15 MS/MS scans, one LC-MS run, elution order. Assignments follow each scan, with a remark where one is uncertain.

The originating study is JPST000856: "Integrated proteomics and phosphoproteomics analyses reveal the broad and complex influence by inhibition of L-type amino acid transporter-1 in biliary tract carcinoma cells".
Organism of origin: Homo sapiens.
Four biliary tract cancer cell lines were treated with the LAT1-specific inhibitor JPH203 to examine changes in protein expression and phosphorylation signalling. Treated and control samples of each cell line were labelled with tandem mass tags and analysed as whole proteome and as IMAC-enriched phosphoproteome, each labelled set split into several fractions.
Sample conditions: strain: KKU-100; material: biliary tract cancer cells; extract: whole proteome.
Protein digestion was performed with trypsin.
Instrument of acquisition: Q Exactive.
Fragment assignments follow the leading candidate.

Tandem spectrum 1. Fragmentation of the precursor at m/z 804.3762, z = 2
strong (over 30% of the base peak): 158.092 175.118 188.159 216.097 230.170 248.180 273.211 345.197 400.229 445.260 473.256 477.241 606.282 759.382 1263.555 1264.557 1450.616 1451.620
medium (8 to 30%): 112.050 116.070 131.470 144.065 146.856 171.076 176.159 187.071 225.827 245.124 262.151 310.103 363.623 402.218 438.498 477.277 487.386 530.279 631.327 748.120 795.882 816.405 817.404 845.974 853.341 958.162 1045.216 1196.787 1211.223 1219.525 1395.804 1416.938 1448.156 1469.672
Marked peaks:
ion	m/z
y1-NH3	158.092
y1	175.118
cleaved tag	230.170
y2-NH3	245.124
y2	262.151
b1	345.197
b2	402.218
a3	445.260
b3	473.256
y4	477.241
b4	530.279
y5	606.282
b5	631.327
b6	759.382
b7	816.405
b7+i	817.404
y13	1263.555
Best candidate: (+229.16)-DGAGTQGGEESQSR (prob. 0.99)

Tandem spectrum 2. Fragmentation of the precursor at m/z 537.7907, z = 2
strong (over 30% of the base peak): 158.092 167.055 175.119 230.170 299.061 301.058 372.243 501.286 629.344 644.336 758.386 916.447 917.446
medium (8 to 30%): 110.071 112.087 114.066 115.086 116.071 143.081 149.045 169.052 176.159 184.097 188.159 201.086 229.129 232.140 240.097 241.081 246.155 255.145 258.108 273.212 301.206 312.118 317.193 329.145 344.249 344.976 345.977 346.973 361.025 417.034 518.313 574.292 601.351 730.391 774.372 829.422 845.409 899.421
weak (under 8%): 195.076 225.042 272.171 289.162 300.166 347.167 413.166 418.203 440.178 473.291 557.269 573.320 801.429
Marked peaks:
ion	m/z
imm R-NH3	112.087
y1-NH3	158.092
y1	175.119
y2-NH3	229.129
cleaved tag	230.170
y2	246.155
a1	273.212
y3-NH3	300.166
b1	301.206
y3	317.193
int AEQ	329.145
a2	344.249
b2	372.243
a3	473.291
b3	501.286
y5-NH3	557.269
y5	574.292
a4	601.351
b4	629.344
a5	730.391
b5	758.386
y7	774.372
a6	801.429
b6	829.422
Best candidate: (+229.16)-AAEQEAAR (prob. 0.99)

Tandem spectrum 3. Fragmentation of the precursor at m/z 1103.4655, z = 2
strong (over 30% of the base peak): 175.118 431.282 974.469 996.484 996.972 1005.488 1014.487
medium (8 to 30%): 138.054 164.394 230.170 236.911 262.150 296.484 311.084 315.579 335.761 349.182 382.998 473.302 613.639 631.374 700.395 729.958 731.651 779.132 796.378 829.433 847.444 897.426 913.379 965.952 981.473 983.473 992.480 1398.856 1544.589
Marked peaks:
ion	m/z
y1	175.118
cleaved tag	230.170
y2	262.150
y3	349.182
b2	473.302
b4	631.374
b5-H2O	700.395
y8	796.378
b6-H2O	829.433
b6	847.444
y9	897.426
Best candidate: (+229.16)-SRTGSES(+79.97)S(+79.97)QTGTSTTSSR (prob. 0.40); alternatively (+229.16)-SRTGSESS(+79.97)QT(+79.97)GTSTTSSR (prob. 0.10); alternatively (+229.16)-SRTGS(+79.97)ESS(+79.97)QTGTSTTSSR (prob. 0.10); alternatively (+229.16)-SRTGS(+79.97)ES(+79.97)SQTGTSTTSSR (prob. 0.05)
These differ only in where the modification sits.

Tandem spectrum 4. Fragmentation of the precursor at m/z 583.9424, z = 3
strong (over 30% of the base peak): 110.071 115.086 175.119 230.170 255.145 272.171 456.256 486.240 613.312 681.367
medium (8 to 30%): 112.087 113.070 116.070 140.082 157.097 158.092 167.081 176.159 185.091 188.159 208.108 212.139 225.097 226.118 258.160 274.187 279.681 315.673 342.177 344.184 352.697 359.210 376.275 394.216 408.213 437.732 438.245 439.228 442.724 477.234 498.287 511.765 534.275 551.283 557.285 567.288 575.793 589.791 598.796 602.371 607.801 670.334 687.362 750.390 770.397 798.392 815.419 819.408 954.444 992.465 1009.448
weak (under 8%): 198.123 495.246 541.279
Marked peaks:
ion	m/z
imm R-NH3	112.087
int PS-CO	157.097
y1-NH3	158.092
int PS-H2O	167.081
y1	175.119
int PS	185.091
int PQ-CO	198.123
int PQ	226.118
cleaved tag	230.170
y2-NH3	255.145
b2²⁺	258.160
y2	272.171
b3²⁺	315.673
y3-NH3	342.177
b4²⁺	344.184
b1	359.210
b5²⁺	408.213
y4-H2O	438.245
y4-NH3	439.228
b6-H2O²⁺	442.724
y4	456.256
b7-H3PO4²⁺	486.240
b2-NH3	498.287
p-H3PO4³⁺	551.283
y5-NH3	567.288
b9-H3PO4²⁺	598.796
b3-NH3	613.312
b4-NH3	670.334
y6	681.367
b4	687.362
y7-H3PO4	750.390
b5-NH3	798.392
b5	815.419
Best candidate: (+229.16)-ERDGQSS(+79.97)PQPSPR (prob. 0.75); alternatively (+229.16)-ERDGQS(+79.97)SPQPSPR (prob. 0.25)
These differ only in where the modification sits.

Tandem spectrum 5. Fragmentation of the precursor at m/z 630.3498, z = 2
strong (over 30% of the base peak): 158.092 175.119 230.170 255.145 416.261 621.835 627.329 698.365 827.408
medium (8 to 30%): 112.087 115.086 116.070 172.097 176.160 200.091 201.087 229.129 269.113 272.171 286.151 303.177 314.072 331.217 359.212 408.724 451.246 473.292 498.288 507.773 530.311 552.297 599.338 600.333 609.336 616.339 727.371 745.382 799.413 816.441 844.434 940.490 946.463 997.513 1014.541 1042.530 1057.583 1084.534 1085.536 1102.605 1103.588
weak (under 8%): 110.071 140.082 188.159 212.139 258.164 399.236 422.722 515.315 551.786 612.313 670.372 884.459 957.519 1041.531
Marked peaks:
ion	m/z
imm R-NH3	112.087
y1-NH3	158.092
y1	175.119
int EA	201.087
y2-NH3	229.129
cleaved tag	230.170
y3-NH3	286.151
y3	303.177
a1	331.217
b1	359.212
y4-NH3	399.236
y4	416.261
b5²⁺	422.722
y8²⁺	451.246
b2-NH3	498.288
b7²⁺	507.773
b2	515.315
y6	616.339
p-NH3²⁺	621.835
b3-NH3	627.329
b4-NH3	698.365
y7-H2O	727.371
y7	745.382
a5	816.441
b5-NH3	827.408
b5	844.434
y8-NH3	884.459
b6-NH3	940.490
b6	957.519
b7-NH3	997.513
b7	1014.541
Best candidate: (+229.16)-EREAELGAR (prob. 0.99)

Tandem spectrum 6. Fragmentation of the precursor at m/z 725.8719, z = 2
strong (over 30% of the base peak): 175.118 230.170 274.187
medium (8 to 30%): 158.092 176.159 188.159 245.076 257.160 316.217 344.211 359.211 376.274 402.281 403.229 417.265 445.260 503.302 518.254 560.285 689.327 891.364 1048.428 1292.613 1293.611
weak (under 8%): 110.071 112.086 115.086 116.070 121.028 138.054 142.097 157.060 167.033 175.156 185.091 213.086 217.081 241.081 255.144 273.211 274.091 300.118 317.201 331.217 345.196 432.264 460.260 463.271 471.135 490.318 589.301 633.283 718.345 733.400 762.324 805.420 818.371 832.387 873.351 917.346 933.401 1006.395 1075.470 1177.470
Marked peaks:
ion	m/z
cleaved tag	230.170
a1	331.217
b1	359.211
y1	376.274
a2	432.264
b2	460.260
y2	490.318
b3	589.301
b4	718.345
y4	733.400
b5	832.387
b7	1075.470
Best candidate: (+229.16)-ETEENENK(+229.16) (prob. 0.90)

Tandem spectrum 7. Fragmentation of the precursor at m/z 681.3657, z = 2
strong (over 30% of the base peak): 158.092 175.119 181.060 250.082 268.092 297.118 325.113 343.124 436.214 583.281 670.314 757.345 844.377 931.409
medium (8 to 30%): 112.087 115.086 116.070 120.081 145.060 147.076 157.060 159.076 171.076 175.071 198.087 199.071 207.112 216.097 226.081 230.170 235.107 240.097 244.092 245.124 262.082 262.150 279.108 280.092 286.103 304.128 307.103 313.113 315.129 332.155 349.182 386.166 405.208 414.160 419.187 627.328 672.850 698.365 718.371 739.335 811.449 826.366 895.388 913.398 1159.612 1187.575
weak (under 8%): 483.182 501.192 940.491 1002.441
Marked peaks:
ion	m/z
imm R-NH3	112.087
y1-NH3	158.092
y1	175.119
cleaved tag	230.170
y3	405.208
b3-NH3	627.328
p-NH3²⁺	672.850
b4-NH3	698.365
y6	718.371
b5-NH3	811.449
b6-NH3	940.491
Best candidate: (+229.16)-EREALETER (prob. 0.90)

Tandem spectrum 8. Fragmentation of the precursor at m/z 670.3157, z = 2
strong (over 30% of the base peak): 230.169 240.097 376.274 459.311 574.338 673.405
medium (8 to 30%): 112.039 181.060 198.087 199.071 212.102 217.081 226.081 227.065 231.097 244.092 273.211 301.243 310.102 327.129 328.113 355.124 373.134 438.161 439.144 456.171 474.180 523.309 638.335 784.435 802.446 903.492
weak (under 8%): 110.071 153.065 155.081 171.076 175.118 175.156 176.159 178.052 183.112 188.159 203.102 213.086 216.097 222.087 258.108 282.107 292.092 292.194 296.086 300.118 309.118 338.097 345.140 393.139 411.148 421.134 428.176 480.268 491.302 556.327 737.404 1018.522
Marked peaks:
ion	m/z
cleaved tag	230.169
b2-H2O	240.097
b2	258.108
a3	345.140
b3-H2O	355.124
b3	373.134
y1	376.274
b4-H2O	456.171
y2-CH4SO	459.311
b4	474.180
y2	523.309
y3-CH4SO	574.338
y3	638.335
y4-CH4SO	673.405
y4	737.404
y5-CH4SO	802.446
y6-CH4SO	903.492
y7-CH4SO	1018.522
Best candidate: (+42.01)-SQDTEVDM(+15.99)K(+229.16) (prob. 0.99)

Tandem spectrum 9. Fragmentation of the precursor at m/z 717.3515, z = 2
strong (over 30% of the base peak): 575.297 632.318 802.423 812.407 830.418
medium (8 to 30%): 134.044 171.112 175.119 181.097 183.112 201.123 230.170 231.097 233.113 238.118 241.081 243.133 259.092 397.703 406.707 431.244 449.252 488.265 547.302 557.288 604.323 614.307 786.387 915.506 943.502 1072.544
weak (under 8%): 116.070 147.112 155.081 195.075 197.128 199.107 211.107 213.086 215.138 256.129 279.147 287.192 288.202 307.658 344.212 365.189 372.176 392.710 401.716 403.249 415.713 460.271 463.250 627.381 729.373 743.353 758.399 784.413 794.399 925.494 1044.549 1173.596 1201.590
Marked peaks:
ion	m/z
y1	134.044
int GP	155.081
int PT-CO	171.112
int PT-H2O	181.097
int TI-H2O	197.128
int PT	199.107
int TI	215.138
cleaved tag	230.170
int EE-CO	231.097
y2	233.113
int GPT-H2O	238.118
int EE-H2O	241.081
int IE	243.133
int GPT	256.129
int EE	259.092
b1	287.192
b2	344.212
int IEE	372.176
a3	403.249
b3	431.244
a4	460.271
b4	488.265
a5	547.302
b5-H2O	557.288
b5	575.297
a6	604.323
b6-H2O	614.307
b6	632.318
b7	729.373
a8	802.423
b8-H2O	812.407
b8	830.418
a9	915.506
b9-H2O	925.494
b9	943.502
a10	1044.549
b10	1072.544
a11	1173.596
b11	1201.590
Best candidate: (+229.16)-GGSGSGPTIEEVD (prob. 0.99)

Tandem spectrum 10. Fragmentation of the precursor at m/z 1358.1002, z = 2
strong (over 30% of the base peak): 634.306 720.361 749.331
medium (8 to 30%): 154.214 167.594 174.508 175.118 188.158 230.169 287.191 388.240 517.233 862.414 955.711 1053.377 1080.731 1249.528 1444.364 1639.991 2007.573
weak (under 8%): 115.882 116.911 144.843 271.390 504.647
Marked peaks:
ion	m/z
y1	175.118
cleaved tag	230.169
b1	287.191
b2	388.240
y5-NH3	517.233
b4	634.306
y7	720.361
b5	749.331
b6	862.414
Best candidate: (+229.16)-GTMDDISQEEGSSQGEDSVSGSQR (prob. 0.90)

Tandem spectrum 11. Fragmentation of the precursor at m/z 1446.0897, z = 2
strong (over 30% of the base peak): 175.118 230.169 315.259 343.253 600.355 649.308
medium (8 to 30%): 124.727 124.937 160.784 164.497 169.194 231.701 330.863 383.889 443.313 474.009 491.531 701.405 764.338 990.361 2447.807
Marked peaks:
ion	m/z
y1	175.118
cleaved tag	230.169
a1	315.259
b1	343.253
a2	443.313
b3	600.355
y6	649.308
y7	764.338
Best candidate: (+229.16)-LQEEGGGSDEEETGS(+79.97)PSEDGMQSAR (prob. 0.25); alternatively (+229.16)-LQEEGGGS(+79.97)DEEETGSPSEDGMQSAR (prob. 0.15); alternatively (+229.16)-LQEEGGGSDEEETGSPS(+79.97)EDGMQSAR (prob. 0.10); alternatively (+229.16)-LQEEGGGSDEEET(+79.97)GSPSEDGMQSAR (prob. 0.05)
These differ only in where the modification sits.

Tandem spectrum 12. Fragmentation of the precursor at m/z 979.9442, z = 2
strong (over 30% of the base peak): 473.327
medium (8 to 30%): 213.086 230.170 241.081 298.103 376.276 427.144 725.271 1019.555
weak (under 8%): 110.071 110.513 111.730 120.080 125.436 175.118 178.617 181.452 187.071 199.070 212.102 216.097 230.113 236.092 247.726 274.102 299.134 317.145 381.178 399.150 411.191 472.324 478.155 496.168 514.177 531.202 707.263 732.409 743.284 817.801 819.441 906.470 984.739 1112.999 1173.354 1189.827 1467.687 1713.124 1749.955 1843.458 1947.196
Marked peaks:
ion	m/z
int EG	187.071
int QT-H2O	212.102
int DP	213.086
int SQ	216.097
int QT	230.113
cleaved tag	230.170
b2-H3PO4	241.081
int GES	274.102
b3-H3PO4	298.103
int SQT-H2O	299.134
int SQT	317.145
y1	376.276
b4-H3PO4	427.144
y2	473.327
b5-H3PO4	514.177
y5	732.409
b7-H3PO4	743.284
y6	819.441
y7	906.470
y8	1019.555
Best candidate: (+42.01)-S(+79.97)EGESQTVLSSGSDPK(+229.16) (prob. 0.98)

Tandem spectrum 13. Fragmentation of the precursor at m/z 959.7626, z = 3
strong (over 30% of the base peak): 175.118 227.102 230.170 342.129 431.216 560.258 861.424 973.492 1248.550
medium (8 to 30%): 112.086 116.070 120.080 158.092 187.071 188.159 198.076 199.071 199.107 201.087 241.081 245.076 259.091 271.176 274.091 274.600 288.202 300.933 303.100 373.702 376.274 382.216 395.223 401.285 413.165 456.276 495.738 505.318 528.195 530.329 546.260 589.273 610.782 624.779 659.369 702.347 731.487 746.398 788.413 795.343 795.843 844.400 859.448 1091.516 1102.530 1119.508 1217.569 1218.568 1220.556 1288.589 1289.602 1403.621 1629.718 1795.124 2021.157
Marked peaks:
ion	m/z
imm R-NH3	112.086
y1-NH3	158.092
y1	175.118
int DA	187.071
int EP-CO	199.107
int AE	201.087
int EP	227.102
cleaved tag	230.170
int EE-H2O	241.081
int DE	245.076
int EE	259.091
y2-NH3	271.176
y2	288.202
int PED	342.129
b5²⁺	373.702
y3	401.285
int PEDA	413.165
b6²⁺	431.216
b2-NH3	456.276
b7²⁺	495.738
int PEDAD	528.195
y4	530.329
b8²⁺	560.258
b9²⁺	624.779
y5	659.369
b5	746.398
y6	788.413
b12²⁺	795.343
b6-NH3	844.400
y7	859.448
b6	861.424
y8	973.492
a8	1091.516
y9	1102.530
b8	1119.508
y10	1217.569
y10+i	1218.568
a9	1220.556
b9	1248.550
y11	1288.589
y11+i	1289.602
y12	1403.621
y14	1629.718
Best candidate: (+229.16)-SRTGDDEEEPEDADENAEEELLR (prob. 0.99)

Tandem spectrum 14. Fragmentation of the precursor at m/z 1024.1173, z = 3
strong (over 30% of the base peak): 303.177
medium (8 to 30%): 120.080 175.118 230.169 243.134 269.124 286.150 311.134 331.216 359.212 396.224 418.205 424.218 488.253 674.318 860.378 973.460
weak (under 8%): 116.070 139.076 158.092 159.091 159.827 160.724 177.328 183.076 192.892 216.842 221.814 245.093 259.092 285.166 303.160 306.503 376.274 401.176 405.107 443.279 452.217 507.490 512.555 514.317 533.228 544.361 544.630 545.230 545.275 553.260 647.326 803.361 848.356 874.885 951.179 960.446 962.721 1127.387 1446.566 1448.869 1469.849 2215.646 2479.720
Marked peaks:
ion	m/z
imm F	120.080
y1-NH3	158.092
imm W	159.091
y1	175.118
cleaved tag	230.169
int EE	259.092
y2-H2O	285.166
y2-NH3	286.150
y2	303.177
a1	331.216
b1	359.212
y3-NH3	401.176
y3	418.205
b2	488.253
y4	533.228
b3	545.275
b4	674.318
b5	803.361
y6	848.356
b6	860.378
y13²⁺	874.885
b7	973.460
Best candidate: (+229.16)-EEGEEGISFDTEEERQQWEDDQR (prob. 0.99)

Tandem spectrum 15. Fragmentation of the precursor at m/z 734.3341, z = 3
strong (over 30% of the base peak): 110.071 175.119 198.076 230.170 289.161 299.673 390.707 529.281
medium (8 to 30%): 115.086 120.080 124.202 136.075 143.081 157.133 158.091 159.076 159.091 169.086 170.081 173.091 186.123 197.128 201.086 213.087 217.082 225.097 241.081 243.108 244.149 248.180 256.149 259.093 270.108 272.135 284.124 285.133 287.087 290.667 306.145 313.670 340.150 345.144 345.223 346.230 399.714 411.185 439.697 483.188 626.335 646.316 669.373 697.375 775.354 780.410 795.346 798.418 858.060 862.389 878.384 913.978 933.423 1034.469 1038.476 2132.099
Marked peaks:
ion	m/z
y1-NH3	158.091
y1	175.119
cleaved tag	230.170
y2-NH3	272.135
y2	289.161
b3-H3PO4	529.281
b4-H3PO4	626.335
y5	646.316
b5-H3PO4	697.375
y6	775.354
b5	795.346
b6-H3PO4	798.418
y7	862.389
b6-H2O	878.384
y8	933.423
y9	1034.469
b8	1038.476
Best candidate: (+229.16)-TES(+79.97)PATAAETASEELDNR (prob. 0.70); alternatively (+229.16)-T(+79.97)ESPATAAETASEELDNR (prob. 0.30)
These differ only in where the modification sits.